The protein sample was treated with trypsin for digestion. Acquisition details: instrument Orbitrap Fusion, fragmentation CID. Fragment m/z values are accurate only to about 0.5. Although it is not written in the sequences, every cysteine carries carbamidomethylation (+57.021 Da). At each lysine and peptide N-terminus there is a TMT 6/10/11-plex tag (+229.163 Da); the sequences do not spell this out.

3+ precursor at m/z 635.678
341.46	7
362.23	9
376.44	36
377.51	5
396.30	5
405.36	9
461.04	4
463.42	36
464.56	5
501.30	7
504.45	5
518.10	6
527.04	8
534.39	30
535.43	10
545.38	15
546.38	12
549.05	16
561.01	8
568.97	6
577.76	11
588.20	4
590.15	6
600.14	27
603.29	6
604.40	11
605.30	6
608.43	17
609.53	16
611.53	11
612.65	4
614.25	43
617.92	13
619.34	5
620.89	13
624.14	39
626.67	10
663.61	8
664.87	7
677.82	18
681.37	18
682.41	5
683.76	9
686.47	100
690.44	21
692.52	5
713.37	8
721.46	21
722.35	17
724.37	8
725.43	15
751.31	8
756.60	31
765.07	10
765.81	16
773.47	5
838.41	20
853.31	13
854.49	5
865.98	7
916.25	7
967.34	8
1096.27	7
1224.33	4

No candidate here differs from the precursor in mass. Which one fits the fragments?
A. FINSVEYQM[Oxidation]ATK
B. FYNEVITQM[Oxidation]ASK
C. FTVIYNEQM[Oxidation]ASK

C
Compare the matched b and y ions: 4 for A, 12 for B and 16 for C.

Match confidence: 99%
Ions assigned:
  341.46 y4^2+
  376.44 y1
  377.51 y1 iso1
  405.36 y5^2+
  463.42 y2
  464.56 y2 iso1
  527.04 y7^2+
  534.39 y3
  535.43 y3 iso1
  549.05 b7^2+
  608.43 y8^2+
  664.87 y9^2+
  681.37 y4
  682.41 y4 iso1
  686.47 b9^2+
  690.44 b4
  756.60 b11-H2O^2+
  765.07 y11^2+
  765.81 b11^2+